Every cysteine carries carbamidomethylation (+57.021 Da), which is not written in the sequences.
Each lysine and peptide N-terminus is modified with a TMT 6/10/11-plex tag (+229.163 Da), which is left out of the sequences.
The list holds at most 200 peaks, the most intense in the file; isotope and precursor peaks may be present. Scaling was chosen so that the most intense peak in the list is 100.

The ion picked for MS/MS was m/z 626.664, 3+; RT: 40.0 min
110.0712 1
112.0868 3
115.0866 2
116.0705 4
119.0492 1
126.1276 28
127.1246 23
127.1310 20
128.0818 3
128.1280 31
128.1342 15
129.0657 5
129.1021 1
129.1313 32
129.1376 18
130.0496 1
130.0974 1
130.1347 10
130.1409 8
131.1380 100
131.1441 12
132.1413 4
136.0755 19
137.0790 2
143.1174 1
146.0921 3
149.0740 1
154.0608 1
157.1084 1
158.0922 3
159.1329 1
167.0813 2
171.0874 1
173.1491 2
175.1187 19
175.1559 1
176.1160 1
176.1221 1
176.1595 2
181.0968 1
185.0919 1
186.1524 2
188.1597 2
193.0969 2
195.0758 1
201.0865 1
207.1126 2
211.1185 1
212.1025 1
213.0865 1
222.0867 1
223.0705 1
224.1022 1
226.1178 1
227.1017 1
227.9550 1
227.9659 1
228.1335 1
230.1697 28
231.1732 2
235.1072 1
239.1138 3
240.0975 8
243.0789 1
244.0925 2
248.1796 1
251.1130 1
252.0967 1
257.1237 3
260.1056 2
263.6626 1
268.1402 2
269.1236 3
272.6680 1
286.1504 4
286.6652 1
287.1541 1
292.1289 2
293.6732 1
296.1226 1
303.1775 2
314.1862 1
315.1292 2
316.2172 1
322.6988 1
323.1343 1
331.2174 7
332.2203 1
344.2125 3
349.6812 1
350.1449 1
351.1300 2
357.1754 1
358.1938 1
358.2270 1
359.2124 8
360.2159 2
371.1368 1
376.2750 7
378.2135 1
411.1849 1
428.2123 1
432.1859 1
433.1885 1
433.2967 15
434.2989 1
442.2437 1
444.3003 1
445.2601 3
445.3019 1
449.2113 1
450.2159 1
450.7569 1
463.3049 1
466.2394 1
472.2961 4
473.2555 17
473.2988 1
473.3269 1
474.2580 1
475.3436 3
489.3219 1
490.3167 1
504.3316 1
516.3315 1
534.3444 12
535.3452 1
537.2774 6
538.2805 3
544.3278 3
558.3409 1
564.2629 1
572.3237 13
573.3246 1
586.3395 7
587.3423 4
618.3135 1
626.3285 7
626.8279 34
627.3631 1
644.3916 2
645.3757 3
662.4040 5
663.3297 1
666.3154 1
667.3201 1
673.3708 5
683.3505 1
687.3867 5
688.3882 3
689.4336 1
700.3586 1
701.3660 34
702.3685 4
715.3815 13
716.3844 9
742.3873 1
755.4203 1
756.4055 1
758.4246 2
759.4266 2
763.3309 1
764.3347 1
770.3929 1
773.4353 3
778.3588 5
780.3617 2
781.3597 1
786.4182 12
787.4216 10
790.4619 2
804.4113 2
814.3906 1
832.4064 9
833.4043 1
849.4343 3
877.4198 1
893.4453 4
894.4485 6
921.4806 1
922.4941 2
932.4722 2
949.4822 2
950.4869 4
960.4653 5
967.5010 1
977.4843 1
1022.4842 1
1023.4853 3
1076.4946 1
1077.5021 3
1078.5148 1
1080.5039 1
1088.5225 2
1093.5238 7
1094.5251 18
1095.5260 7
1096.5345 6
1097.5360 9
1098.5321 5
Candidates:
* NEVEMQQQQTGK - 0.99
Theoretical neutral mass: 1876.9719 Da | Cleavages seen: 11 of 11 | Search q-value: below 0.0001 | Source protein: Anillin (scra, Q9V4P1) | Location: 634-645 | Neutral mass: 1876.970 Da | Stretches of unproven order: none
Fragment ions:
reporter ion 131.1380
b4 701.3660
reporter ion 129.1313
reporter ion 128.1280
tag ion 230.1697
reporter ion 126.1276
reporter ion 127.1246
reporter ion 127.1310
reporter ion 129.1376
b2 473.2555
reporter ion 128.1342
y2 433.2967
b3 572.3237
reporter ion 131.1441
y3 534.3444
reporter ion 130.1347
b5 832.4064
reporter ion 130.1409
y1 376.2750
y4 662.4040
a4 673.3708
b6 960.4653
reporter ion isotope 132.1413
b4 isotope 702.3685
y4-17 645.3757
a3 544.3278
a2 445.2601
b1 344.2125
y5-17 773.4353
a5 804.4113
tag ion isotope 231.1732
y4-18 644.3916
b7 1088.5225
y5 790.4619
a6 932.4722
b3 isotope 573.3246
y3-18 516.3315
y4-18^2 322.6988
y6-18^2 450.7569
y2 isotope 434.2989
b4-18 683.3505
y3 isotope 535.3452
b2 isotope 474.2580
b5 isotope 833.4043
a1 316.2172
b5-18 814.3906

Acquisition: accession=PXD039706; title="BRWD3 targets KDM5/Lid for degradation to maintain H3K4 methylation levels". The sample comes from Drosophila melanogaster. Recorded for this sample: material: embryos; time: 18-24 h after egg laying; extract: anti-HA immunoprecipitation; mixed conditions: BRWD3-HA IP and Oregon-R control IP, 3 replicates each. Enzyme used for proteolysis: trypsin. The instrument was Orbitrap Fusion, and the fragmentation method was HCD.